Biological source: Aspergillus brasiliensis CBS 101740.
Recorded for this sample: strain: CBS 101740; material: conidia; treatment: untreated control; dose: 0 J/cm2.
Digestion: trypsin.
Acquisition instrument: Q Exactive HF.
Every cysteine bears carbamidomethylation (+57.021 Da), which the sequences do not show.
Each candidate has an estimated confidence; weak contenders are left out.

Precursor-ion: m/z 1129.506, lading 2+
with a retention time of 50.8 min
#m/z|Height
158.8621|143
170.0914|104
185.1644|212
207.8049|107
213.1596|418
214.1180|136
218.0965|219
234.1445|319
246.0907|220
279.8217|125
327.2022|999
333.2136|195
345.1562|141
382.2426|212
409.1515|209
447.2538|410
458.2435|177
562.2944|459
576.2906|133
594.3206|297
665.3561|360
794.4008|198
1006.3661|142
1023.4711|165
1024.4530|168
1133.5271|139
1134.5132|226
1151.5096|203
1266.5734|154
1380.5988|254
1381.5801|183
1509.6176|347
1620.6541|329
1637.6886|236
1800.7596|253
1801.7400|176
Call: LVNMYQENDQNDEAFNVSK
Estimated probability: 0.99
Molecular formula: C95H144N26O36S | Explained intensity: 75% | Bonds covered: 14 of 18 | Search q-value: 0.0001 | Protein: Nephrocystin 3-like N-terminal domain-containing protein (ASPBRDRAFT_162737, A0A1L9U5M6) | Protein's organism: Aspergillus brasiliensis | Residues the ladder does not order: L1-V2, D9-Q10, N11-D12, S18-K19
Labelled peaks: 185.1644 -> a2+ | 213.1596 -> b2+ | 214.1180 -> internal-VN | 218.0965 -> internal-NM-CO | 234.1445 -> y2+ | 246.0907 -> internal-NM | 327.2022 -> b3+ | 333.2136 -> y3+ | 345.1562 -> internal-VNM | 409.1515 -> internal-NMY | 447.2538 -> y4+ | 458.2435 -> b4+ | 594.3206 -> y5+ | 665.3561 -> y6+ | 794.4008 -> y7+ | 1023.4711 -> y9+ | 1133.5271 -> y10-H2O+ | 1134.5132 -> y10-NH3+ | 1266.5734 -> y11+ | 1380.5988 -> y12+ | 1509.6176 -> y13+ | 1620.6541 -> y14-NH3+ | 1637.6886 -> y14+ | 1800.7596 -> y15+